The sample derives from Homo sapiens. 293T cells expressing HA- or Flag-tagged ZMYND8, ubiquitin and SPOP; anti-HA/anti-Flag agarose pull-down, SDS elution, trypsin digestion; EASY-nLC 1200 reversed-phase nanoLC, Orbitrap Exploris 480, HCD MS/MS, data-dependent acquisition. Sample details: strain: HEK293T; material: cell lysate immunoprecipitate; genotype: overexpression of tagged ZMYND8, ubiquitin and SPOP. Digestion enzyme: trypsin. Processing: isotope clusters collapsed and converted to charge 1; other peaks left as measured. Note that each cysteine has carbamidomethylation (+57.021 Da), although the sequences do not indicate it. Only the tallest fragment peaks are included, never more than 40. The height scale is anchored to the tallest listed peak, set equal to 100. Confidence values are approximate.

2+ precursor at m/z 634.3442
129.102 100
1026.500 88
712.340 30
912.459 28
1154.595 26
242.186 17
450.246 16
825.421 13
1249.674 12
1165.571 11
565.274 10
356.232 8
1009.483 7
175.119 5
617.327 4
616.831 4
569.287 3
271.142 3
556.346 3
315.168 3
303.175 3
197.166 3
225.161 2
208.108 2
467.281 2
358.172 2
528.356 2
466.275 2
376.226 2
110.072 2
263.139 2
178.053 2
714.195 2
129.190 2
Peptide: LKNMALSIAER and a sodium ion in place of a proton (+21.982 Da), position not fixed by the fragments 0.40; alternatively another sequence or form 0.60
Observed mass: 1266.674 Da
Annotation:
129.102 100 (unassigned)
1026.500 88 (y9)
712.340 30 (unassigned)
912.459 28 (y8)
1154.595 26 (y10)
242.186 17 (b2)
450.246 16 (unassigned)
825.421 13 (unassigned)
1249.674 12 (unassigned)
1165.571 11 (unassigned)
565.274 10 (unassigned)
356.232 8 (b3)
1009.483 7 (y9-NH3)
175.119 5 (y1)
617.327 4 (unassigned)
616.831 4 (unassigned)
569.287 3 (y10-NH3++)
271.142 3 (b5-NH3++)
556.346 3 (unassigned)
315.168 3 (unassigned)
303.175 3 (unassigned)
197.166 3 (unassigned)
225.161 2 (b2-NH3)
208.108 2 (unassigned)
467.281 2 (unassigned)
358.172 2 (unassigned)
528.356 2 (unassigned)
466.275 2 (unassigned)
376.226 2 (unassigned)
110.072 2 (unassigned)
263.139 2 (unassigned)
178.053 2 (unassigned)
714.195 2 (unassigned)
129.190 2 (unassigned)